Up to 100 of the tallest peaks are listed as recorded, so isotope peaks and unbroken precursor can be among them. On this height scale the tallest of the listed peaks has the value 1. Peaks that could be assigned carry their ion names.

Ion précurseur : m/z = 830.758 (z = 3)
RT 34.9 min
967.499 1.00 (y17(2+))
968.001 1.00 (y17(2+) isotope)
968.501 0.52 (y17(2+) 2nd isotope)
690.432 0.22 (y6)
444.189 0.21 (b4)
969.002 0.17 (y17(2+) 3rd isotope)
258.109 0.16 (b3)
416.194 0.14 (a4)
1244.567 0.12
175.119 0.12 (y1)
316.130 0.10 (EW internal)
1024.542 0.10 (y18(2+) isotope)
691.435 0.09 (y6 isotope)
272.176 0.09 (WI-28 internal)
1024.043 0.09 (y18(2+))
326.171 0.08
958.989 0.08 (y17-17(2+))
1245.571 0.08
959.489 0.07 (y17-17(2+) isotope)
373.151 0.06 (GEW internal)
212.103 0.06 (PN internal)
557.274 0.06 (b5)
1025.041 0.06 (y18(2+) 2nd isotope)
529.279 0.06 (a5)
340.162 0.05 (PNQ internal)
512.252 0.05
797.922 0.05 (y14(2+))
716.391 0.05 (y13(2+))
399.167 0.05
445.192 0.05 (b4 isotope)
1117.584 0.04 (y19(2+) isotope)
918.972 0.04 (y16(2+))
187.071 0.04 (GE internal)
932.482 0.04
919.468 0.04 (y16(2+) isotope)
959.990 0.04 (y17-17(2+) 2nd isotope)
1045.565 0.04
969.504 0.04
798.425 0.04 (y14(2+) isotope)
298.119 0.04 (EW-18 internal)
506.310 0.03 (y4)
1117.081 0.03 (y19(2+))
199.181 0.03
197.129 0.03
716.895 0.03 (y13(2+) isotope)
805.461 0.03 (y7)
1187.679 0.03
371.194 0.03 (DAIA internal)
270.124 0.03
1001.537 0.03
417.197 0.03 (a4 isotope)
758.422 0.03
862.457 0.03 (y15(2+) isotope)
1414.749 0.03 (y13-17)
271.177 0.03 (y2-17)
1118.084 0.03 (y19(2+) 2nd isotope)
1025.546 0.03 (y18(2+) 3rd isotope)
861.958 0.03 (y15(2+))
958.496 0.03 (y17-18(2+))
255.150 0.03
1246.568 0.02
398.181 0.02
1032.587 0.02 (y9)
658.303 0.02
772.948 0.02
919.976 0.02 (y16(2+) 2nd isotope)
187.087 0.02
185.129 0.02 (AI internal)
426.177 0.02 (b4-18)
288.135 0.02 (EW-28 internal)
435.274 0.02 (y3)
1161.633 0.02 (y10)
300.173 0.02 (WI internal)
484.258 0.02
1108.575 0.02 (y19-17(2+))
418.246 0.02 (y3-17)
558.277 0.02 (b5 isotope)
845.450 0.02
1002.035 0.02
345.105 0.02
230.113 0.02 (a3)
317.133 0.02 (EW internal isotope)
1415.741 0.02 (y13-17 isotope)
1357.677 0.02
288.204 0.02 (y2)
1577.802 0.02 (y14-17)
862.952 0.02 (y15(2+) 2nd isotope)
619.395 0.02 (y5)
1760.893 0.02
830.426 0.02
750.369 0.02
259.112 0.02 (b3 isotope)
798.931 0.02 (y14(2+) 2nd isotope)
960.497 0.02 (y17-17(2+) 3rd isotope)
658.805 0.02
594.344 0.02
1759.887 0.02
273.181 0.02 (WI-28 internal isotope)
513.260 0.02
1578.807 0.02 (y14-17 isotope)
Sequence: AGEWIPNQYGGRENLDAIAFLR
P(correct): 99%
Elemental formula: C112H168N32O33
Theoretical neutral mass: 2489.2452 Da
Explained intensity: 85%
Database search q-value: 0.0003
Precursor neutral mass: 2489.252 Da
Order taken from the database: A1-E3, G10-R12, N14-L15

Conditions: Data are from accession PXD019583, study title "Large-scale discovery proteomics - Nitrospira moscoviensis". The sample was sourced from Nitrospira moscoviensis. The sample: strain: M-1; genome: NZ_CP011801.1; material: cells; medium: NOB mineral salts medium with nitrite; setting: membrane bioreactor, steady state; extract: membrane protein fraction (DDM solubilised). Digestion protease: trypsin. Instrument | Q Exactive.